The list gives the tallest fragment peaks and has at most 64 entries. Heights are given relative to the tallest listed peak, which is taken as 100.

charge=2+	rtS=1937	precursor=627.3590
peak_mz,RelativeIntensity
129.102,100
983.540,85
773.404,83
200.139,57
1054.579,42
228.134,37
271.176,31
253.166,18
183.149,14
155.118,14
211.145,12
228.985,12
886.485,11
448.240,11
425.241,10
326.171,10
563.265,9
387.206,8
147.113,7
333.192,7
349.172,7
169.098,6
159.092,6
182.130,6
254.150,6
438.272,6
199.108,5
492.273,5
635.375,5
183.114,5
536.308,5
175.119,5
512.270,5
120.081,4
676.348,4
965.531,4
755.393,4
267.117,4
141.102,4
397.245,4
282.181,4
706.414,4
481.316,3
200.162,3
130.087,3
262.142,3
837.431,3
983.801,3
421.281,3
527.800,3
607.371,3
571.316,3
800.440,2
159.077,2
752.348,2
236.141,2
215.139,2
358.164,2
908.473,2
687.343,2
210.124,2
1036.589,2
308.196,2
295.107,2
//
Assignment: AKAPLPLDVSDK, 99%
Molecular formula: C56H96N14O18 | Share of listed intensity explained: 80% | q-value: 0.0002 | Precursor neutral mass: 1252.703 Da | Residues whose order the peaks leave open: A1-K2
Interpreted peaks: 129.10 y1-H2O | 130.09 y1-NH3 | 141.10 internal AP-CO | 147.11 y1 | 169.10 internal AP | 182.13 b2-H2O | 183.11 b2-NH3 | 183.15 internal PL-CO | 200.14 b2 | 211.15 internal PL | 253.17 b3-H2O | 254.15 b3-NH3 | 262.14 y2 | 271.18 b3 | 282.18 internal APL | 308.20 internal PLP | 326.17 internal PLD | 349.17 y3 | 387.21 y7++ | 421.28 internal PLPL | 425.24 internal PLDV | 448.24 y4 | 481.32 b5 | 492.27 y9++ | 512.27 internal PLDVS | 536.31 internal PLPLD | 563.27 y5 | 635.38 internal PLPLDV | 676.35 y6 | 755.39 y7-H2O | 773.40 y7 | 886.49 y8 | 965.53 y9-H2O | 983.54 y9 | 1054.58 y10

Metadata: Conditions of this sample: organism: Metallosphaera javensis; material: whole cells; treatment: none (host monoculture). Peptides were generated by digestion with trypsin. MS/MS on Orbitrap Exploris 480, fragmentation by HCD.